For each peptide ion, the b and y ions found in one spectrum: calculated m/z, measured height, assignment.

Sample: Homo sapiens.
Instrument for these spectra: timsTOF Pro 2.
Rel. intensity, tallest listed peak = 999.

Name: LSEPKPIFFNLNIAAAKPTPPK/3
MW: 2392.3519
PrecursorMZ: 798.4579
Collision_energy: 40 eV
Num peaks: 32
334.21 219 y6++
341.22 718 y3+
442.27 260 y4+
456.76 312 b8++
497.31 104 y10++
530.30 364 b9++
539.32 677 y5+
554.33 229 y11++
555.31 406 b5+
587.32 416 b10++
610.87 593 y12++
643.86 728 b11++
667.41 468 y6+
667.89 385 y13++
700.88 479 b12++
738.45 510 y7+
757.42 354 b13++
765.45 999 b7+
792.94 239 b14++
809.49 749 y8+
828.46 219 b15++
871.50 219 y16++
880.53 510 y9+
912.52 458 b8+
920.03 219 y17++
976.55 437 b18++
984.08 239 y18++
993.61 260 y10+
1059.59 437 b9+
1107.65 395 y11+
1173.63 104 b10+
1400.76 239 b12+

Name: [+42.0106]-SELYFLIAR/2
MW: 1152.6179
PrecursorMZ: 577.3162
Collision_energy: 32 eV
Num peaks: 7
246.16 485 y2+
359.24 562 y3+
372.18 407 b3+
472.32 534 y4+
535.24 485 b4+
619.39 970 y5+
782.46 999 y6+

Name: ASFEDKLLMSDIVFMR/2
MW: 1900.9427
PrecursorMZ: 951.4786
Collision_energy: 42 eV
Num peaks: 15
435.19 642 b4+
453.23 471 y3+
550.21 171 b5+
665.38 699 y5+
678.31 243 b6+
780.41 314 y6+
791.39 999 b7+
867.44 285 y7+
904.48 485 b8+
998.48 228 y8+
1035.52 557 b9+
1111.56 328 y9+
1224.65 685 y10+
1237.58 157 b11+
1449.73 157 b13+

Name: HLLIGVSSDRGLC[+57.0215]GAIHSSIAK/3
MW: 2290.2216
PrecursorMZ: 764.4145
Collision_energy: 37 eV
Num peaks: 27
251.15 693 b2+
331.23 133 y3+
364.23 413 b3+
418.27 386 y4+
477.32 706 b4+
505.30 480 y5+
522.27 693 y10++
534.34 666 b5+
539.80 666 b10++
624.86 320 b12++
633.41 400 b6+
642.36 679 y6+
685.37 693 y13++
755.44 133 y7+
768.90 266 b15++
786.40 146 y15++
829.92 693 y16++
883.50 306 y9+
893.97 133 b17++
907.96 519 y18++
964.50 893 y19++
981.00 639 b19++
1021.05 999 y20++
1073.07 839 b21++
1077.59 653 y21++
1078.60 799 b10+
1156.61 333 y11+

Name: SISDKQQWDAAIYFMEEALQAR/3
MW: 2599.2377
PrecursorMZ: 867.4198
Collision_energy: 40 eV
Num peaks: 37
246.16 55 y2+
288.16 127 b3+
374.21 237 y3+
403.18 215 b4+
474.23 292 y8++
487.24 276 b8++
487.30 348 y4+
544.75 127 b9++
547.77 248 y9++
558.34 568 y5+
580.27 596 b10++
615.79 480 b11++
659.34 199 b6+
672.33 364 b12++
685.84 61 y11++
687.38 436 y6+
721.36 188 y12++
753.86 160 b13++
787.39 260 b7+
816.42 508 y7+
827.40 270 b14++
907.43 232 y15++
947.46 381 y8+
957.44 210 b16++
973.47 193 b8+
1088.50 55 b9+
1094.53 999 y9+
1099.54 353 y18++
1159.54 215 b10+
1213.57 94 b21++
1230.57 491 b11+
1257.59 281 y10+
1343.66 193 b12+
1370.68 304 y11+
1441.71 72 y12+
1506.72 149 b13+
1627.78 127 y14+

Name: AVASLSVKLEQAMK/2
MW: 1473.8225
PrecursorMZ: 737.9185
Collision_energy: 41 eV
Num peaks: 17
278.15 742 y2+
329.18 942 b4+
349.19 842 y3+
442.27 542 b5+
477.25 542 y4+
529.30 585 b6+
606.29 714 y5+
628.37 614 b7+
719.38 442 y6+
847.47 143 y7+
869.55 157 b9+
946.54 999 y8+
998.59 143 b10+
1033.57 328 y9+
1146.66 157 y10+
1233.69 314 y11+
1304.72 185 y12+

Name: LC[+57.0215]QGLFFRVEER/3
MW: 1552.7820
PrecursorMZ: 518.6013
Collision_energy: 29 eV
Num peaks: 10
274.12 171 b2+
304.16 493 y2+
418.22 79 y6++
532.27 270 y4+
548.30 434 y8++
576.81 375 y9++
640.84 999 y10++
688.37 72 y5+
720.86 861 y11++
982.51 243 y7+

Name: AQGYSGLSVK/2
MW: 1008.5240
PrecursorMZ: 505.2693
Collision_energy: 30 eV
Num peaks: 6
333.21 505 y3+
446.30 159 y4+
503.32 441 y5+
590.35 270 y6+
753.41 370 y7+
810.44 999 y8+

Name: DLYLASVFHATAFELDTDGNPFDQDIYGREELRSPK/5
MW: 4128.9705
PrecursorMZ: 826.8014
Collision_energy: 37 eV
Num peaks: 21
229.12 116 b2+
331.20 465 y3+
392.18 244 b3+
505.27 244 b4+
576.30 918 b5+
600.38 651 y5+
617.83 639 y10++
645.33 639 b12++
795.92 418 y13++
853.43 976 y14++
858.47 128 y7+
897.44 488 b16++
926.96 732 y15++
975.49 267 y16++
1014.57 139 y8+
1046.53 116 b9+
1061.02 999 y18++
1118.54 593 y19++
1226.57 267 y21++
1289.65 151 b12+
1456.69 256 y25++

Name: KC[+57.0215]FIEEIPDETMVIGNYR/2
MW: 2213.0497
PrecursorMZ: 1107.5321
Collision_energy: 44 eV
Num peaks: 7
452.23 622 y3+
509.25 622 y4+
549.29 434 b4+
678.33 507 b5+
920.45 637 b7+
1294.61 999 y11+
1407.69 145 y12+

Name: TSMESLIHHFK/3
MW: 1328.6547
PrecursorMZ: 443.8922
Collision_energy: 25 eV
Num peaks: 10
294.18 300 y2+
431.24 828 y3+
505.77 885 y8++
568.30 999 y4+
571.29 371 y9++
614.81 300 y10++
681.38 414 y5+
794.47 143 y6+
881.50 157 y7+
1010.54 143 y8+

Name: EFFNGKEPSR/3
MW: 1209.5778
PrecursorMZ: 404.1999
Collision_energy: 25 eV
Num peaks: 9
337.19 361 y6++
359.20 999 y3+
394.21 455 y7++
467.74 178 y8++
488.25 843 y4+
541.27 103 y9++
616.34 219 y5+
673.36 183 y6+
787.41 205 y7+

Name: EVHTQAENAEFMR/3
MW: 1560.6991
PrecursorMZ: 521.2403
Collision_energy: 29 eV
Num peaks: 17
227.12 611 y3++
306.16 322 y2+
366.18 455 b3+
398.19 533 b7++
453.23 522 y3+
467.22 222 b4+
490.73 444 b9++
582.27 644 y4+
595.28 599 b5+
653.31 566 y5+
666.32 566 b6+
667.30 533 y11++
694.30 300 b12++
767.35 999 y6+
795.36 266 b7+
909.41 144 b8+
1256.55 133 b11+